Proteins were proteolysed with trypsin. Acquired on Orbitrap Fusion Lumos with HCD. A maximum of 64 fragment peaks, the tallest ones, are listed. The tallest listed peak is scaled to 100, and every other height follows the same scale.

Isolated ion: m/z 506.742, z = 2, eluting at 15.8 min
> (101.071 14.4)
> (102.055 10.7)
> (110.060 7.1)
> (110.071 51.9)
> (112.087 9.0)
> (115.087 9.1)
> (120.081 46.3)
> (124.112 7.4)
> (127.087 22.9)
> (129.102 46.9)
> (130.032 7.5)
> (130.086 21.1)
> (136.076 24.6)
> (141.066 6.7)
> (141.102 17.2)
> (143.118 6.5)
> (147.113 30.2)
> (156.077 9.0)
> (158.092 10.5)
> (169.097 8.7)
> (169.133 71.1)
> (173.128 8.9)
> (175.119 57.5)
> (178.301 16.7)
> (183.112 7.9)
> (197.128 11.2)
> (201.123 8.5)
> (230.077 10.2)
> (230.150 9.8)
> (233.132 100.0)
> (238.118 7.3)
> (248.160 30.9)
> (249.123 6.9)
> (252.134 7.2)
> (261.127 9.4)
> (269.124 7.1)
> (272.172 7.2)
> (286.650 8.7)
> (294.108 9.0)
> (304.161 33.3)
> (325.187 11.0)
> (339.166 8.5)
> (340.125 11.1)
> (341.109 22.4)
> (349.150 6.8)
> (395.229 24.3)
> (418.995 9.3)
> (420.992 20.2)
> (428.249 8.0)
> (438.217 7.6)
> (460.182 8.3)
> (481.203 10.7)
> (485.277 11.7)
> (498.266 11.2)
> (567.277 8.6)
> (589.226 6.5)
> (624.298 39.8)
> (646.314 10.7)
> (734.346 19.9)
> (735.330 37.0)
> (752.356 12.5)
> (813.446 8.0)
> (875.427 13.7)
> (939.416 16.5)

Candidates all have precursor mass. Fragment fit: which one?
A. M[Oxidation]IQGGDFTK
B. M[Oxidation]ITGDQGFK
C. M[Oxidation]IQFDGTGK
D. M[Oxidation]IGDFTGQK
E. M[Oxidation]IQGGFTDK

M[Oxidation]IQGGDFTK, listed as A.

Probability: 0.99
Fragment ions:
| m/z | ion |
|---|---|
| 101.071 | Q immonium |
| 120.081 | F immonium |
| 129.102 | y1-H2O |
| 130.086 | y1-NH3 |
| 147.113 | y1 |
| 197.128 | b2-CH4SO |
| 230.077 | internal-GGD |
| 230.150 | y2-H2O |
| 233.132 | a2 |
| 248.160 | y2 |
| 261.127 | b2 |
| 325.187 | b3-CH4SO |
| 395.229 | y3 |
| 567.277 | y5 |
| 624.298 | y6 |
| 734.346 | y7-H2O |
| 735.330 | y7-NH3 |
| 752.356 | y7 |